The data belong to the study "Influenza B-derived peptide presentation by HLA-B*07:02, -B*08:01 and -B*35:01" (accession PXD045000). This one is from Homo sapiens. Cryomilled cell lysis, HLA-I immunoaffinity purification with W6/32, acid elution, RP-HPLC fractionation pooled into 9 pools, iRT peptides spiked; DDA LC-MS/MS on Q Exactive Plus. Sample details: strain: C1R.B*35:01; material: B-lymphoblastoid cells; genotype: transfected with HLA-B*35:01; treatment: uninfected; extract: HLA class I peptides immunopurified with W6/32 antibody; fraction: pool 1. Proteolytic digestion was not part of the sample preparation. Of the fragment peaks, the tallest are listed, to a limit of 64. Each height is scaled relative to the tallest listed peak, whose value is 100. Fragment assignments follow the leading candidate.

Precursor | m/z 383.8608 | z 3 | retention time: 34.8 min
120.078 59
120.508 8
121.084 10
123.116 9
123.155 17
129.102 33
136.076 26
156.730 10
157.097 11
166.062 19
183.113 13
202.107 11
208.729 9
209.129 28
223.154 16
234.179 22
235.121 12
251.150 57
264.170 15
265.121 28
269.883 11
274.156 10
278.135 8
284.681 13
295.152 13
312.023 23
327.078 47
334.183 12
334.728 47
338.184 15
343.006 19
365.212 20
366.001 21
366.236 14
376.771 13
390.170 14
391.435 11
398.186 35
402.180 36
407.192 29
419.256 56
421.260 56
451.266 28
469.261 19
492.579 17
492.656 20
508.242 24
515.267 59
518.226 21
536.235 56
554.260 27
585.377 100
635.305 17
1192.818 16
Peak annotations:
* 265.12 = y2
* 402.18 = y3
* 515.27 = y4
* 407.19 = b3
* 536.24 = b4
* 635.31 = b5
* 338.18 = y3-64
* 451.27 = y4-64
* 274.16 = b2-18
* 390.17 = b3-17
* 518.23 = b4-18
* 264.17 = a2
* 508.24 = a4
* 398.19 = int LHM[+15.9949]
* 136.08 = imm Y
Rank 1: KYDEVLHM[+15.9949]V (99%)
Elemental formula: C51H80N12O16S; Calculated mass: 1148.5536 Da; Error: +6.1 ppm; Matched intensity: 31%; Bond coverage: 5 of 8; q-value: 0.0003; Species: Homo sapiens